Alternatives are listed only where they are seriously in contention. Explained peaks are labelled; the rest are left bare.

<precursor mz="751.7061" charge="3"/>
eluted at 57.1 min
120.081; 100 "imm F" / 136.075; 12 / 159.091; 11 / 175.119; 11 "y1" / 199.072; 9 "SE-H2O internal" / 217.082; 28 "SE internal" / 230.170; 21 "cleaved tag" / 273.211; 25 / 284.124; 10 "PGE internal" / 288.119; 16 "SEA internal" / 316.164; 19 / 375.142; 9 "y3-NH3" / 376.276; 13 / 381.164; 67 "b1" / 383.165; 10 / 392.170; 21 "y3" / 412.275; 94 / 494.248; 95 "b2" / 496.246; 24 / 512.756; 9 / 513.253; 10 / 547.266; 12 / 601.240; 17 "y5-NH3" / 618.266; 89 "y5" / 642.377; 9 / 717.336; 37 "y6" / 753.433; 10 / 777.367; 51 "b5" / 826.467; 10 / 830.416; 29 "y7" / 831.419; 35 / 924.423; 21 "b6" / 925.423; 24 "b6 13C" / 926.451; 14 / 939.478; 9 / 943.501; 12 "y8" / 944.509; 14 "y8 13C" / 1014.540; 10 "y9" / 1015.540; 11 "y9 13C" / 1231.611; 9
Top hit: [+229.1629]-C[+47.9847]LPGEFVSEALLVPEGC[+57.0215]R
Conf.: 90%
Competing matches: -
Mods: a TMT 6/10/11-plex tag on the N-terminus, trioxidation on C1 and carbamidomethylation on C17
Calculated monoisotopic mass: 2252.1020 Da
Precursor mass error: -2.4 ppm
Share of listed intensity explained: 68%
Bonds covered: 11 of 17
Protein: Amyloid beta precursor like protein 1 (APLP1, P51693)
Taxon: Homo sapiens
Neutral mass: 2252.096 Da

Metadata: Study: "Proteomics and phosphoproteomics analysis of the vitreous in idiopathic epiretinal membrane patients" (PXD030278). Sample source (organism): Homo sapiens. Experimental condition: material: vitreous humor. The proteins underwent trypsin digestion. The measurements used Orbitrap Exploris 480 as the mass spectrometer and HCD for fragmentation.